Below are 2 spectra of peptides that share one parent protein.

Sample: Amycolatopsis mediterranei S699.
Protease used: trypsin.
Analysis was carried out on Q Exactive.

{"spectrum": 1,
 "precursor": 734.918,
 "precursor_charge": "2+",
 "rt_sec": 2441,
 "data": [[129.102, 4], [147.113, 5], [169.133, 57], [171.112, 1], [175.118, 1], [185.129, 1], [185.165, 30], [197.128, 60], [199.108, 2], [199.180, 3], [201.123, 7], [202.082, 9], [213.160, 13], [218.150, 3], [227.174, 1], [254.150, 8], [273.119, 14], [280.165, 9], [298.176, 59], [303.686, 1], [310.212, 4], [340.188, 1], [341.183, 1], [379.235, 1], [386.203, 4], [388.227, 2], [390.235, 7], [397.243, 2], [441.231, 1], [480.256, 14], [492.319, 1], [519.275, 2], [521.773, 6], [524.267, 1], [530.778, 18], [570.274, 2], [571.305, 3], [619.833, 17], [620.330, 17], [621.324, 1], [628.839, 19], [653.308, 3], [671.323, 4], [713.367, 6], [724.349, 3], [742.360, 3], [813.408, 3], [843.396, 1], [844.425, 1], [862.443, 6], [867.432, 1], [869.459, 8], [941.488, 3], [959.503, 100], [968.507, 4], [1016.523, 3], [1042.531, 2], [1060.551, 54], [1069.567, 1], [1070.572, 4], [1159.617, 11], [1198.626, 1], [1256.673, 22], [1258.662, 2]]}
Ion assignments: 147.113 y1 | 218.150 y2 | 390.235 y4 | 519.275 y5 | 620.330 y6 | 862.443 y8 | 959.503 y9 | 480.256 y9^2 | 1060.551 y10 | 530.778 y10^2 | 1159.617 y11 | 1256.673 y12 | 628.839 y12^2 | 213.160 b2 | 310.212 b3 | 129.102 y1-18 | 201.123 y2-17 | 941.488 y9-18 | 1042.531 y10-18 | 521.773 y10-18^2 | 571.305 y11-18^2 | 619.833 y12-18^2 | 492.319 b5-18 | 185.165 a2 | 169.133 PV-28 internal | 171.112 TP-28 internal | 197.128 PV internal | 199.108 TP internal | 280.165 PVT-18 internal | 298.176 PVT internal | 340.188 PEL internal | 441.231 TPEL internal | 524.267 PVTPE internal | 570.274 PELTE internal | 671.323 PELTET internal
ID: VLPVTPELTETAAK
Probability correct: 0.99

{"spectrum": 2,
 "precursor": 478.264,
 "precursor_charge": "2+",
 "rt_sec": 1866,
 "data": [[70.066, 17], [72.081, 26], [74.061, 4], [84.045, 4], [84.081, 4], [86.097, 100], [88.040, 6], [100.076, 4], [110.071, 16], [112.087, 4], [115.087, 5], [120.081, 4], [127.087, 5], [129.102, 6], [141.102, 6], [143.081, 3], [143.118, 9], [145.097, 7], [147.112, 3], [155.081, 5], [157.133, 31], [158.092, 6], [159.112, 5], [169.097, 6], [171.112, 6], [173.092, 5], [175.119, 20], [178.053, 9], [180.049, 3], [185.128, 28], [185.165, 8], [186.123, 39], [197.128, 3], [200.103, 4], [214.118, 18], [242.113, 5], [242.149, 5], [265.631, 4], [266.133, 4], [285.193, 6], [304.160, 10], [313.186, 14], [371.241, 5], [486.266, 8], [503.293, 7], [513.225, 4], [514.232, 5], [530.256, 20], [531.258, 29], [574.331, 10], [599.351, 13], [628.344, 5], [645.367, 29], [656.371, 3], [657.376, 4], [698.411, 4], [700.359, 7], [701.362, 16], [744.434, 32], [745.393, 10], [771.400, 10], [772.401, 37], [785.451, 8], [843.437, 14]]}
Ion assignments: 175.119 y1 | 304.160 y2 | 530.256 y4 | 265.631 y4^2 | 700.359 y6 | 771.400 y7 | 185.128 b2 | 313.186 b4 | 158.092 y1-17 | 513.225 y4-17 | 157.133 a2 | 285.193 a4 | 200.103 AAG internal | 242.149 AGL internal | 70.066 imm P | 84.045 imm E-18 | 86.097 imm L/I | 112.087 imm R-17
ID: LAAGLPEER
Probability correct: 0.99

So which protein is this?
Capsular polysaccharide biosynthesis protein (RAM_38020, A0A9R0P4J8).

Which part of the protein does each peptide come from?
VLPVTPELTETAAK (224-237), LAAGLPEER (238-246).

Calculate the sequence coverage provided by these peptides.
Coverage: 23 of 284 residues, 8%.